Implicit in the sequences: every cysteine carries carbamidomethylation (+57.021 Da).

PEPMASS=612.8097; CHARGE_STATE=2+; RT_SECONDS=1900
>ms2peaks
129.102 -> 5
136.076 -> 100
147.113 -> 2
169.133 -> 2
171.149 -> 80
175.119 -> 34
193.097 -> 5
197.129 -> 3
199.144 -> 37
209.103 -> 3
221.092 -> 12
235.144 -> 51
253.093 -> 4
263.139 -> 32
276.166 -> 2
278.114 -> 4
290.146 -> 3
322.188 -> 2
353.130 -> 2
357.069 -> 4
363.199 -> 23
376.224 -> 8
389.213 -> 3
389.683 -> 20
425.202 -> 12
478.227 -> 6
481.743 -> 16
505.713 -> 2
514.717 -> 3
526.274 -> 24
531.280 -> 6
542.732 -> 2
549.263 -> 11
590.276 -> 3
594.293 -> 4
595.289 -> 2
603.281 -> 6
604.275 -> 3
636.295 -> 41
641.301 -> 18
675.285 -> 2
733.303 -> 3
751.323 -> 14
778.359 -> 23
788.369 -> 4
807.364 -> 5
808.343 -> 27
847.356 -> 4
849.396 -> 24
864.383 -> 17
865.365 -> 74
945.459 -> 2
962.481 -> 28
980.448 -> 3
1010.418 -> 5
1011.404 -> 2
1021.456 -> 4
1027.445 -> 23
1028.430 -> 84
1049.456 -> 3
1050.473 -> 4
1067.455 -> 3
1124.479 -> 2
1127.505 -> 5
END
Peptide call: YVLAHDHVDR 99%
PTMs: none
Calculated monoisotopic mass: 1223.6047 Da
Intensity explained: 43%
Order not fixed by the main ion series: none
Explained peaks: 136.076 imm. Y | 175.119 y1 | 209.103 internal AH | 235.144 a2 | 253.093 internal HD | 263.139 b2 | 290.146 y2 | 322.188 internal LAH | 376.224 b3 | 389.213 y3 | 389.683 y6^2 | 425.202 y7^2 | 481.743 y8^2 | 526.274 y4 | 531.280 y9^2 | 641.301 y5 | 778.359 y6 | 849.396 y7 | 945.459 y8-NH3 | 962.481 y8
Probably mixed in: VVYGGNSADSTR, charge 2, m/z 613.30; its peaks: 199.144 b2 | 276.166 y2 | 363.199 y3 | 478.227 y4 | 549.263 y5 | 636.295 y6 | 807.364 y8 | 864.383 y9 | 1027.445 y10

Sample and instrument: The sample under study is from Bombyx mori. Conditions of this sample: material: whole animal; time: egg, freshly laid (white); stage: egg. Protease used: trypsin. Spectra were recorded on Orbitrap Exploris 480 using HCD fragmentation.